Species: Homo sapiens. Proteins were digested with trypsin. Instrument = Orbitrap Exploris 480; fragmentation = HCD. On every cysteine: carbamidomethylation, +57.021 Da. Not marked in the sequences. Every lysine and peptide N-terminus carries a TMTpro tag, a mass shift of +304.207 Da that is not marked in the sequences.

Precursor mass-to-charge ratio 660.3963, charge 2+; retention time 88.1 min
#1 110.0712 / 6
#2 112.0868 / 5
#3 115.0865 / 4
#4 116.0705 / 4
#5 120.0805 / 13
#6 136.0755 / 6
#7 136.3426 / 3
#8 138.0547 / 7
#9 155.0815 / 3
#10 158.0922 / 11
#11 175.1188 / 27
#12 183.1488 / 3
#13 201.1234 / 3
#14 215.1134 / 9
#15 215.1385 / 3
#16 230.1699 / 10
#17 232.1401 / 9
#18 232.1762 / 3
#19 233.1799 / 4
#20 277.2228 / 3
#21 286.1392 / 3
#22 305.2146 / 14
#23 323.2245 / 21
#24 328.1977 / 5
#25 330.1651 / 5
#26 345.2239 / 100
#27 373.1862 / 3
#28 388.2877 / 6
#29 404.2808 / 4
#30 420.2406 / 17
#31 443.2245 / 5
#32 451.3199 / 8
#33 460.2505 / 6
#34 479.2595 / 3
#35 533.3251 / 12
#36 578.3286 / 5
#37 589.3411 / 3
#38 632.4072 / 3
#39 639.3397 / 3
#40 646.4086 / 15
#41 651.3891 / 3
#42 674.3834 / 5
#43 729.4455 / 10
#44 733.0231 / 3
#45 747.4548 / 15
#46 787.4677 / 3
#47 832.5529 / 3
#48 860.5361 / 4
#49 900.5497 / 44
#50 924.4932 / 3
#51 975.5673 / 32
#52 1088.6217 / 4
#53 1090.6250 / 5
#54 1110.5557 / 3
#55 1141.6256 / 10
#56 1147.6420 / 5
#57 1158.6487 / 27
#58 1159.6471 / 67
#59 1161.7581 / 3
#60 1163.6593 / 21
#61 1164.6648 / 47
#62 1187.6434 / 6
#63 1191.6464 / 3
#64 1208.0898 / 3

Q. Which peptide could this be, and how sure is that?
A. DILTIDIGR
Reliability: confident

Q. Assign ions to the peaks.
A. 345.2239 y3+, 900.5497 y8+, 975.5673 b6+, 175.1188 y1+, 420.2406 b1+, 747.4548 b4+, 646.4086 b3+, 305.2146 intact tag, 533.3251 b2+, 158.0922 y1-NH3+, 729.4455 b4-H2O+, 232.1401 y2+, 215.1134 y2-NH3+, 460.2505 y4+, 112.0868 Imm-R-NH3, 330.1651 internal-TID, 328.1977 y3-NH3+, 443.2245 y4-NH3+, 674.3834 y6+, 860.5361 b5+, 286.1392 internal-DIG, 215.1385 internal-LT, 787.4677 y7+, 651.3891 prec-H2O++

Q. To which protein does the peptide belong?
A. Extracellular matrix protein 1 (ECM1, Q16610), residues 408 to 416.